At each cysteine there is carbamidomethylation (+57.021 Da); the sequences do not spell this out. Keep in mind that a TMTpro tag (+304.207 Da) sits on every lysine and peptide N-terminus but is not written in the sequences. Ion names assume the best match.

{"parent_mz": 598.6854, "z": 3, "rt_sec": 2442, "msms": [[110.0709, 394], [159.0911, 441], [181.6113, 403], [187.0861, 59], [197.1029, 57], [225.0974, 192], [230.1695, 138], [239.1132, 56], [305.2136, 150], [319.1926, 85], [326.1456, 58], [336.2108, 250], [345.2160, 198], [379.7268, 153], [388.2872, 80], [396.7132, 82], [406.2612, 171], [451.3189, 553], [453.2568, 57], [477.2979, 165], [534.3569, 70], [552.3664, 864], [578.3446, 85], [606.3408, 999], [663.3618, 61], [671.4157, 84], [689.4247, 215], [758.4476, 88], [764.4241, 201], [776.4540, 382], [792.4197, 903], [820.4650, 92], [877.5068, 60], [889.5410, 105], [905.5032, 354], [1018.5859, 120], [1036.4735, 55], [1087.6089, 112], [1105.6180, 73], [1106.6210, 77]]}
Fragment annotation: 451.32 (y1 +K), 552.37 (y2 +T), 689.42 (y3 +H), 345.22 (y3 2+), 776.45 (y4 +S), 889.54 (y5 +L), 406.26 (b1 +T), 477.30 (b2 +A), 606.34 (b3 +E), 792.42 (b4 +W), 905.50 (b5 +L), 1018.59 (b6 +L), 1105.62 (b7 +S), 534.36 (y2-H2O), 671.42 (y3-H2O), 336.21 (y3-H2O 2+), 758.45 (y4-H2O), 379.73 (y4-H2O 2+), 1087.61 (b7-H2O), 663.36 (b9-H2O 2+), 578.34 (a3), 764.42 (a4), 877.51 (a5), 197.10 (internal SH-CO), 225.10 (internal SH), 239.11 (internal HT), 326.15 (internal SHT), 110.07 (H immonium), 159.09 (W immonium), 305.21 (tag ion), 1106.62 (b7 isotope)
Interpretation: TAEWLLSHTK
How sure: very strong, 99%
Mods: only the fixed ones
Formula: C70[13C]14H134N16[15N]4O22
Matched intensity: 88%
Bond coverage: 9 of 9
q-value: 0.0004
Observed mass: 1793.034 Da

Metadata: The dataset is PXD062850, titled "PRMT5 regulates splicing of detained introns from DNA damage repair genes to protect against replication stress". Sample organism: Homo sapiens. Conditions of this sample: material: Merkel cell carcinoma cells. The proteins underwent trypsin digestion. The spectra come from Orbitrap Eclipse, and fragmentation was by HCD.